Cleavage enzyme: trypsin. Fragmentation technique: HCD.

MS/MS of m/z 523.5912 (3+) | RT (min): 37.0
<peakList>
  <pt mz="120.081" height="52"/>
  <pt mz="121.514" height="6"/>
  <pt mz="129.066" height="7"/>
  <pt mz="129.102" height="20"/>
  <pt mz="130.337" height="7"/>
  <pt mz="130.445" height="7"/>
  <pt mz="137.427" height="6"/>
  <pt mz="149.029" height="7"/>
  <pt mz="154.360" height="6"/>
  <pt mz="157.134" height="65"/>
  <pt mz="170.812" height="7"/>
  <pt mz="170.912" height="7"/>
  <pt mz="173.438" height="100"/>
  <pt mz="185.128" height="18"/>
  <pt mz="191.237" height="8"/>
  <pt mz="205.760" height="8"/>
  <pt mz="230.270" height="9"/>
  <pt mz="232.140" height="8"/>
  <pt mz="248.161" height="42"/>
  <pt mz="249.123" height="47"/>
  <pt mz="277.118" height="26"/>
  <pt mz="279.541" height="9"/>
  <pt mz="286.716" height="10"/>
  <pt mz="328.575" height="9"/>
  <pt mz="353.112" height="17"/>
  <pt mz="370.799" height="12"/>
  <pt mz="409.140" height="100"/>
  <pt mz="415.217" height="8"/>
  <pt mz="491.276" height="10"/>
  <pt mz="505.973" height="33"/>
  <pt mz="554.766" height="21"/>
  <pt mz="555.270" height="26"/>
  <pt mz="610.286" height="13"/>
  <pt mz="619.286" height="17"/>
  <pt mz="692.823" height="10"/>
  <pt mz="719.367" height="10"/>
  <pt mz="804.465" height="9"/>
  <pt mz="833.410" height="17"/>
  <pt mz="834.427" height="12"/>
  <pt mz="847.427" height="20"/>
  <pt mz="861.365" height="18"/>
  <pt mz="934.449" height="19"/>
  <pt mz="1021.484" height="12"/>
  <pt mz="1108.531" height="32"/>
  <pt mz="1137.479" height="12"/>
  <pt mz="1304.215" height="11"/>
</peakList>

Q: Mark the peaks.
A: Imm-F 120.081 | y1-H2O 129.102 | a2 157.134 | b2 185.128 | y2 248.161 | y4 491.276 | y10^2 554.766 | y10^2 M+1 555.270 | y11-H2O^2 610.286 | y11^2 619.286 | y12^2 692.823 | y6 719.367 | y7 833.410 | y8 934.449 | y9 1021.484 | y10 1108.531

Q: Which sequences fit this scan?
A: ALFESSTNNNKDTK
How sure: high, 99%

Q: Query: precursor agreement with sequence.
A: Error +2.5 ppm vs. calculated m/z 523.5899.

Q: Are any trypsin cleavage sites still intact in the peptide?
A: Number missed: 1, directly after K11.

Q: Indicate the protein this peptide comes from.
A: Unconventional myosin-VI (Myo6, Q64331), residues 619 to 632.

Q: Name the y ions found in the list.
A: y2, y4, y6, y7, y8, y9, y10, y11 and y12.